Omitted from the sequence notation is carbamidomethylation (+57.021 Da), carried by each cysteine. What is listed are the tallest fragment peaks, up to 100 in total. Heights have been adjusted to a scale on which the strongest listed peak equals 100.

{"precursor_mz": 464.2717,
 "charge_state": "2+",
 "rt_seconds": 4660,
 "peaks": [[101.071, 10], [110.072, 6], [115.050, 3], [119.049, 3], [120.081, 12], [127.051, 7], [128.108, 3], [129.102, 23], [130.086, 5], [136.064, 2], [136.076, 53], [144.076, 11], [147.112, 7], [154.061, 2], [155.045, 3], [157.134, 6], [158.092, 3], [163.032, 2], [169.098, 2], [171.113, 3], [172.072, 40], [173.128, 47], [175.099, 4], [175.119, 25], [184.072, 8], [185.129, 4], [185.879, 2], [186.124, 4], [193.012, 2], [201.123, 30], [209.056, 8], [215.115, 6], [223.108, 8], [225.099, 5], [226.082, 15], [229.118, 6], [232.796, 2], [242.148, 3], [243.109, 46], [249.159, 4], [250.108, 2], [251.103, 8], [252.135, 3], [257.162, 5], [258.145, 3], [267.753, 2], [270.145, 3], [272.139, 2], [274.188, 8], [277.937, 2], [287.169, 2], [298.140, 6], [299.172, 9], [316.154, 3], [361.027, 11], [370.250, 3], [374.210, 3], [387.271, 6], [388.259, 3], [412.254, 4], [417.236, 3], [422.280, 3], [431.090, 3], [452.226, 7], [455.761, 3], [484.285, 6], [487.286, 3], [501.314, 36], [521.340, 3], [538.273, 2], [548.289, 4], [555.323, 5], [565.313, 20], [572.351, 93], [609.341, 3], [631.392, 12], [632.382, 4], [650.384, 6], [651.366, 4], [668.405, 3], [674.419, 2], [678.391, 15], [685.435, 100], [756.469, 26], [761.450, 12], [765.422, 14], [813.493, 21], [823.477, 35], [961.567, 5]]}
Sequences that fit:
#1 NGALANLVR (very high)
Modifications: none | Chemical formula: C39H70N14O12 | Theoretical neutral mass: 926.5298 Da | Taxon: Saccharomyces cerevisiae | Observed mass: 926.529 Da | Order not shown by the fragments: none
Labelled peaks:
y_1	175.119
y_2	274.188
y_3	387.271
y_4	501.314
y_5	572.351
y_6	685.435
y_7	756.469
y_8	813.493
b_2	172.072
b_3	243.109
y_1-NH3	158.092
y_2-NH3	257.162
y_4-NH3	484.285
y_5-NH3	555.323
y_6-NH3	668.405
b_2-H2O	154.061
b_2-NH3	155.045
b_3-H2O	225.099
b_3-NH3	226.082
a_2	144.076
a_3	215.115
p-NH3^2	455.761
int. AL-CO	157.134
int. AL	185.129
int. GAL	242.148
int. LAN	299.172
int. LANL	412.254

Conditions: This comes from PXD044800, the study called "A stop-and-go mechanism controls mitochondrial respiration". The sample was obtained from Saccharomyces cerevisiae. Sample details: material: mitochondria. Enzyme used for proteolysis: trypsin. MS/MS acquired on Orbitrap Exploris 480.